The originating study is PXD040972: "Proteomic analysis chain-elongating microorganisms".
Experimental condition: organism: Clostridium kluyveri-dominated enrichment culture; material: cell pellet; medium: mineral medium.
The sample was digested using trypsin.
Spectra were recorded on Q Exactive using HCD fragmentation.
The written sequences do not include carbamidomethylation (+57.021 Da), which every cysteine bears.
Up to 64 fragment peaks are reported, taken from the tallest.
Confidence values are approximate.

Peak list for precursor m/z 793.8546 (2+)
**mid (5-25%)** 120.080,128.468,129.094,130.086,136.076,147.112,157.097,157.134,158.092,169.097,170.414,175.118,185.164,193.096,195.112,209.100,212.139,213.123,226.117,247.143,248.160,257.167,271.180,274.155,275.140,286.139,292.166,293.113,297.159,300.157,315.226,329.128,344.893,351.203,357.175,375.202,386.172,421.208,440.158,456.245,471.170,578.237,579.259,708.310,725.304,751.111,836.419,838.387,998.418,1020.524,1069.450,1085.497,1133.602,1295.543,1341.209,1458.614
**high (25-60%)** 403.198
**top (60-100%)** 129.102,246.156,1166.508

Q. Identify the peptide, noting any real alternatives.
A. KYEPACIFCGDAR
Chance of being right: 99%

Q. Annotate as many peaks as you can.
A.
| m/z | ion |
|---|---|
| 120.080 | Imm-F |
| 136.076 | Imm-Y |
| 158.092 | y1-NH3+ |
| 169.097 | internal PA |
| 175.118 | y1+ |
| 246.156 | y2+ |
| 274.155 | b2-H2O+ |
| 275.140 | b2-NH3+ |
| 292.166 | b2+ |
| 293.113 | internal YE |
| 329.128 | internal PAC |
| 403.198 | b3-H2O+ |
| 421.208 | b3+ |
| 578.237 | y5+ |
| 725.304 | y6+ |
| 838.387 | y7+ |
| 998.418 | y8+ |
| 1069.450 | y9+ |
| 1166.508 | y10+ |
| 1295.543 | y11+ |
| 1458.614 | y12+ |

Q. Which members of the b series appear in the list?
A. b2 and b3.

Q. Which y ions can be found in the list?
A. y1, y2, y5, y6, y7, y8, y9, y10, y11 and y12.

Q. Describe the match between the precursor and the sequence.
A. The theoretical m/z is 793.8581, which gives an error of -4.5 ppm.

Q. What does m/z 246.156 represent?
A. m/z 246.156 corresponds to y2+, i.e. the last 2 residues (AR), charge 1+.